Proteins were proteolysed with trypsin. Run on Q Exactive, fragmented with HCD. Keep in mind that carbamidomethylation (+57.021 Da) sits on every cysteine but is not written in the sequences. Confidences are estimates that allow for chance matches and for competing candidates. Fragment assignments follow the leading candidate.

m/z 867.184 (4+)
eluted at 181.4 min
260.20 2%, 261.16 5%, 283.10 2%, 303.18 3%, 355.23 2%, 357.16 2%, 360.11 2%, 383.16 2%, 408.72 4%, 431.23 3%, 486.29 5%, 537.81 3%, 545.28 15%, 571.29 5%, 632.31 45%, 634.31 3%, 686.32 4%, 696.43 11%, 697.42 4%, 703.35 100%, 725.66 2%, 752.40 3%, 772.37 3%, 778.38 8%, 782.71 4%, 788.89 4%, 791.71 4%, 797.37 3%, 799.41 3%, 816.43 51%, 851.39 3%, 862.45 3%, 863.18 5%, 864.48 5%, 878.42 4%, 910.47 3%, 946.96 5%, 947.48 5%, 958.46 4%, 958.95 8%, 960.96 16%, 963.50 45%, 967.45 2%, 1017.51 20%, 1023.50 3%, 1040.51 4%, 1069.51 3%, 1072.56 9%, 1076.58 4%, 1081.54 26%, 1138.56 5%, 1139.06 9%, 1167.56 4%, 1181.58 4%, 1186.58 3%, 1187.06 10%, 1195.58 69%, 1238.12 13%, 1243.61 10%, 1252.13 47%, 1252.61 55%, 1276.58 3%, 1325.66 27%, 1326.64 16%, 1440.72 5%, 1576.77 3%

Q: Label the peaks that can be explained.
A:
- 303.18: y2
- 431.23: y3
- 545.28: y4
- 632.31: y5
- 703.35: y6
- 816.43: y7
- 408.72: y7^2
- 963.50: y8
- 1076.58: y9
- 910.47: b8
- 1326.64: b12
- 1576.77: b14
- 788.89: b14^2
- 960.96: b17^2
- 1017.51: b18^2
- 1081.54: b19^2
- 1138.56: b20^2
- 778.38: b21^3
- 1195.58: b22^2
- 797.37: b22^3
- 1252.13: b23^2
- 1325.66: b24^2
- 686.32: y6-NH3
- 799.41: y7-NH3
- 1186.58: b22-H2O^2
- 1187.06: b22-NH3^2
- 1243.61: b23-NH3^2
- 261.16: internal LF
- 1139.06: b20^2 13C

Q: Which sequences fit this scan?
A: (-17.03)-QVVSRDLEEETGLHTGWIQNGGLFIASNQQR
Conf.: 99%

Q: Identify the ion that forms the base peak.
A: You are looking at y6 at m/z 703.35, which corresponds to the last 6 residues (ASNQQR), charge 1+.

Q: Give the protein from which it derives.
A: Sarcosine dehydrogenase, mitochondrial (Sardh, Q99LB7), residues 132 to 162.